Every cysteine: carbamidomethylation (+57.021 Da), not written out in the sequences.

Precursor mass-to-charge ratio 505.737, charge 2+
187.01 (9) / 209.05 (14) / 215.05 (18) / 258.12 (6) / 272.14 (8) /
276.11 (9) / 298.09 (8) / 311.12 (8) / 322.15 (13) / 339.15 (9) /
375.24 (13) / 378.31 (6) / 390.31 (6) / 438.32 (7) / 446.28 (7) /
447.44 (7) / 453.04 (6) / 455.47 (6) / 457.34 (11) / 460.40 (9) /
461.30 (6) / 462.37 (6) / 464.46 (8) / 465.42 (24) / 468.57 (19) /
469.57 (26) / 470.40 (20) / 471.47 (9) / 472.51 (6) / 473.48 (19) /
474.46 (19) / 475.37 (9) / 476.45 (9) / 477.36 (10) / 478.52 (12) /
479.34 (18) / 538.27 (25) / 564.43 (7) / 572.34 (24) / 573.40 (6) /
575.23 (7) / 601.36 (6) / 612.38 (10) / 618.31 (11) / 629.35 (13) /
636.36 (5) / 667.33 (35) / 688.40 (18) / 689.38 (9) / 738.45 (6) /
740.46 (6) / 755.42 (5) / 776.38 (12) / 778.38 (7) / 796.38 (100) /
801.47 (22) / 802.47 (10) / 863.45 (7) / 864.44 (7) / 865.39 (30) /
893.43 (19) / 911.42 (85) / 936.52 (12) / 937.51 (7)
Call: VS(+27.99)EEYVEK
Probability: 75%
Runners-up: (+27.99)-VSEEYVEK, 10%
The site of the modification is ambiguous.
Measured neutral mass: 1009.459 Da
Fragment ions, taking the likeliest candidate: 215.05 b2 | 258.12 y2-H2O | 276.11 y2 | 375.24 y3 | 538.27 y4 | 618.31 b5-H2O | 636.36 b5 | 667.33 y5 | 778.38 y6-H2O | 796.38 y6 | 893.43 y7-H2O | 911.42 y7

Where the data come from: Protein digestion was performed with trypsin. The fragment scans are low resolution (about ±0.5 m/z).